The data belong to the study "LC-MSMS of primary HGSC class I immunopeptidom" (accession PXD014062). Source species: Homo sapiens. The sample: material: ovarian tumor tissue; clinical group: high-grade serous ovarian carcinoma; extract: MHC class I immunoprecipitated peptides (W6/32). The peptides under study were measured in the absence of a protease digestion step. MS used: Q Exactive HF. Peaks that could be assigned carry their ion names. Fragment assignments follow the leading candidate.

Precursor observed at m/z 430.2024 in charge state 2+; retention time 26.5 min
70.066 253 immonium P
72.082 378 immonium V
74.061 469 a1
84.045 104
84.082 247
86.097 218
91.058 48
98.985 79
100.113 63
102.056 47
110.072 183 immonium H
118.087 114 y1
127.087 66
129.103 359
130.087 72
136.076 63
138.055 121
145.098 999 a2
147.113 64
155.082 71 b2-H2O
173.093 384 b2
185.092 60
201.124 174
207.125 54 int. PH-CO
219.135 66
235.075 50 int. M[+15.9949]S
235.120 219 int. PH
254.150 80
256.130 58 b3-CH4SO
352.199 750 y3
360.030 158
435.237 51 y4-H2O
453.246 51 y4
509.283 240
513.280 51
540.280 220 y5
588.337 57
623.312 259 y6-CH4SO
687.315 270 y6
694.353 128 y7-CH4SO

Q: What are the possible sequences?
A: TAM[+15.9949]STPHV
Probability correct: 0.95

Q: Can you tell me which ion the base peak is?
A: The ion at m/z 145.098 is a2, corresponding to the first 2 residues (TA), charge 1+, minus CO.